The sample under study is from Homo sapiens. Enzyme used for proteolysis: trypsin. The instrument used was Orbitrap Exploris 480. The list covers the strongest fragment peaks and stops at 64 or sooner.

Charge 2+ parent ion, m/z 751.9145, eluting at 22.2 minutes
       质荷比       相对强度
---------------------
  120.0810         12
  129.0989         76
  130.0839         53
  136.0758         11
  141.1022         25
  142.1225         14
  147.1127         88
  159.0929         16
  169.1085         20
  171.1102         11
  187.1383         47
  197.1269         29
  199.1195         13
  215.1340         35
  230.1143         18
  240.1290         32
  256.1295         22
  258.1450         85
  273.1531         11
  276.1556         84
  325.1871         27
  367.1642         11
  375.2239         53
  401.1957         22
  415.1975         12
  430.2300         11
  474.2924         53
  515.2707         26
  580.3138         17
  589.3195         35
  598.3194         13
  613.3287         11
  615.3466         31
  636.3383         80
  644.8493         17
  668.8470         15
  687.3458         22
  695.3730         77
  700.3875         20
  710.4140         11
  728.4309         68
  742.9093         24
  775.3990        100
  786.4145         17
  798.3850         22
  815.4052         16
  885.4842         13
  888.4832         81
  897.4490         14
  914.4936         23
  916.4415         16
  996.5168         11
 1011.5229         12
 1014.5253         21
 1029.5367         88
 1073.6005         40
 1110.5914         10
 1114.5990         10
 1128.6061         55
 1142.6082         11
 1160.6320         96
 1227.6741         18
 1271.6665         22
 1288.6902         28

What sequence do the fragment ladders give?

The neutral mass is 1501.814 Da for the 2+ precursor at m/z 751.9145.

y series, reading in from the C-terminus, initial value water plus a proton (19.018):
y1 147.1127: +128.0949 = K
y2 276.1556: +129.0429 = E
y3 375.2239: +99.0683 = V
y4 474.2924: +99.0685 = V
y5 589.3195: +115.0271 = D
y6 775.3990: +186.0795 = W
y7 888.4832: +113.0842 = L/I
y8 1073.6005: +185.1173 = K(+57.02)
y9 1160.6320: +87.0315 = S
y10 1288.6902: +128.0582 = Q
Last y ion to MH+: 214.13 = maybe L/I + T; order not shown

Series: b; read from: N-terminus; start: a proton (1.007):
b? 430.2300: +429.2227 = an unread stretch
b? 615.3466: +185.1166 = K(+57.02)
b? 728.4309: +113.0843 = L/I
b? 1029.5367: +301.1058 = maybe D + W; order not shown
b? 1128.6061: +99.0694 = V
b? 1227.6741: +99.0680 = V
From the final b ion to the full peptide (MH+, water subtracted): 257.14 = maybe E + K, or R + T; order not shown

Combined: (214.13 Da)QSK[+57.0215]LWDVVEK. These steps give only the mass of each gap. Mass does not tell L from I, so L stands for either.

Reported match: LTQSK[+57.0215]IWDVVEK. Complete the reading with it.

214.13 Da is LT, whose residues add up to 214.132.
Its calculated mass is 1501.814 Da, and the precursor gives 1501.814.

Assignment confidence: probable, 90%
Matched peaks: y1-NH3+ = 130.0839, y1+ = 147.1127, immonium W = 159.0929, b2-H2O+ = 197.1269, int TQ = 230.1143, y2-H2O+ = 258.1450, y2+ = 276.1556, b3-H2O+ = 325.1871, y3+ = 375.2239, int IWD = 415.1975, b4+ = 430.2300, y4+ = 474.2924, b8++ = 515.2707, y5+ = 589.3195, b5-NH3+ = 598.3194, b5+ = 615.3466, y10-NH3++ = 636.3383, y10++ = 644.8493, y11++ = 695.3730, b6-H2O+ = 710.4140, b6+ = 728.4309, precursor-H2O++ = 742.9093, y6+ = 775.3990, y7+ = 888.4832, b8-H2O+ = 1011.5229, b8+ = 1029.5367, y8+ = 1073.6005, b9-H2O+ = 1110.5914, b9+ = 1128.6061, y9+ = 1160.6320, b10+ = 1227.6741, y10-NH3+ = 1271.6665, y10+ = 1288.6902